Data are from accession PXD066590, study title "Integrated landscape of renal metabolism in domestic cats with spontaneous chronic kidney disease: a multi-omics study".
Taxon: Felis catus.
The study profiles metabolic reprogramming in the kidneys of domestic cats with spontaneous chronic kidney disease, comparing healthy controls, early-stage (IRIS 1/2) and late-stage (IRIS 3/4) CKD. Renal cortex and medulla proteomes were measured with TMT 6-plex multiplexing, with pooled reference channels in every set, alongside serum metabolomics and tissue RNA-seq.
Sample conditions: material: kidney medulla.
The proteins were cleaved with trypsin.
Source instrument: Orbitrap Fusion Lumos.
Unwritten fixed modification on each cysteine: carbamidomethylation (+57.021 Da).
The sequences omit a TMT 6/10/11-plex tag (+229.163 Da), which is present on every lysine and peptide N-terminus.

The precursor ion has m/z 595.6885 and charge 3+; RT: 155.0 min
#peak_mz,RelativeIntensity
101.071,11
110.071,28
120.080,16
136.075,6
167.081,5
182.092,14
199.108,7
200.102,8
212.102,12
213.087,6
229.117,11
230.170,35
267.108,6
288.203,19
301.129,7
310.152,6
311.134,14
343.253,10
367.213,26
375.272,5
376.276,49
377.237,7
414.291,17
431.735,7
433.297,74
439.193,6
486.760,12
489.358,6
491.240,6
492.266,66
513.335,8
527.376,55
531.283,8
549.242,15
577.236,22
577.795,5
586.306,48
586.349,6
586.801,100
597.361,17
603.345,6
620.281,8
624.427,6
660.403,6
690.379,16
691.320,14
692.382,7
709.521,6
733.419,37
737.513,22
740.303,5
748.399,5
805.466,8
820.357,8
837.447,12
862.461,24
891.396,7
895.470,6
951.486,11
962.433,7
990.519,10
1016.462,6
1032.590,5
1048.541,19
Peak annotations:
immonium F 120.08
cleaved tag 230.17
y2 288.20
b1 343.25
b2 414.29
b3 527.38
y5 603.35
b4 624.43
y6 690.38
a5 709.52
b5 737.51
y7 837.45
y8 951.49
y9 1048.54
Sequences that fit:
- IALPLPNFSSLN[Deamidated]LR [0.90]
Mods: deamidation on N12; Calculated monoisotopic mass: 1784.0399 Da; Error: +2.1 ppm; Protein: Vimentin (VIM, A0ABI7YXG4); Neutral mass: 1784.044 Da; Order not shown by the fragments: S10-N12, L13-R14